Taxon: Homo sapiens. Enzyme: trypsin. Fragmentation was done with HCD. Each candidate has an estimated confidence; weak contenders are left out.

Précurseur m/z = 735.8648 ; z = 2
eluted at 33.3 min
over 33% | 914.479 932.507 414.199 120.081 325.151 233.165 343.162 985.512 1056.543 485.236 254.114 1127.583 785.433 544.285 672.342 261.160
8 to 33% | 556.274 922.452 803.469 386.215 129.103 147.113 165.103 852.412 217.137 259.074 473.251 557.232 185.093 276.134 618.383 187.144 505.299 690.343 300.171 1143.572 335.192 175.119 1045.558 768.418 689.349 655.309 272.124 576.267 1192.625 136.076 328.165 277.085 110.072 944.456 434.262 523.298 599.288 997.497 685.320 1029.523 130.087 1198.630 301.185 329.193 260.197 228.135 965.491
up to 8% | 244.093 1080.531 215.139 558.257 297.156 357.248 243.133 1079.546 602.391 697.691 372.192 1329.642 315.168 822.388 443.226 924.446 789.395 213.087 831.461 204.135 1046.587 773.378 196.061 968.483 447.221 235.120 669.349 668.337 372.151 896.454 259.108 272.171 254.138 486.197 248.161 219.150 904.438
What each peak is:
y1 175.119
AAE-H2O internal 254.114
AAE internal 272.124
y2 272.171
y3 329.193
AAAE internal 343.162
y4 386.215
y5 473.251
y6 544.285
y7-NH3 655.309
y7 672.342
y8 785.433
y9-H2O 896.454
y9 914.479
y10-NH3 968.483
y10 985.512
y11 1056.543
y12 1127.583
y13 1198.630
Candidate: [Carbamyl]-AASAAAAELQASGGPR
Conf.: firm
Chemical formula: C59H99N21O23; Calculated monoisotopic mass: 1469.7223 Da; Precursor error: -4.9 ppm; Protein match: GPN-loop GTPase 1 (GPN1, Q9HCN4); Residues: 2-17; Species: Homo sapiens